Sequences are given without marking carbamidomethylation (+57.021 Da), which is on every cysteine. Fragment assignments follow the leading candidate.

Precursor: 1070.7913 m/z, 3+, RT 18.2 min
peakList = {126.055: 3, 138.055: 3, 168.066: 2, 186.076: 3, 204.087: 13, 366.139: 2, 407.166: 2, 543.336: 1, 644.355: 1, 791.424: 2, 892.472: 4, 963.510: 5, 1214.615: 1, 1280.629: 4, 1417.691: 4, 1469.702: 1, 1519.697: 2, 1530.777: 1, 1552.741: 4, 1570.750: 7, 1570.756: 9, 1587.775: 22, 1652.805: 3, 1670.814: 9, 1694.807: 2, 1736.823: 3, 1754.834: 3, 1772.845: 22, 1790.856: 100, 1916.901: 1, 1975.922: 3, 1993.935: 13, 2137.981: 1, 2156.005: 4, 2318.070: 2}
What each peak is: 644.355 = y5, 791.424 = y6, 892.472 = y7, 963.510 = y8, 1214.615 = y10, 138.055 = ox HexNAc fragment, 168.066 = ox HexNAc-2H2O, 186.076 = ox HexNAc-H2O, 204.087 = ox HexNAc, 366.139 = ox HexHexNAc, 1587.775 = Y0, 1790.856 = Y1, 1993.935 = Y2, 2156.005 = Y3
Matches:
  EMLHN(+1622.58)ATFCLVPR: fairly confident, 90%
Mods: an N-glycan of composition HexNAc4Hex5 on N5
Precursor mass error: +0.2 ppm
Protein: Exostosin-1 (EXT1, Q16394)
Position in protein: 326-338
Neutral mass: 3209.352 Da
Order taken from the database: E1-L3, H4-N5, C9-R13

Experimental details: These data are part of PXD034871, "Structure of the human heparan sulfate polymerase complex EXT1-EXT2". This one is from Homo sapiens. The digestion used trypsin. These spectra were measured on Q Exactive.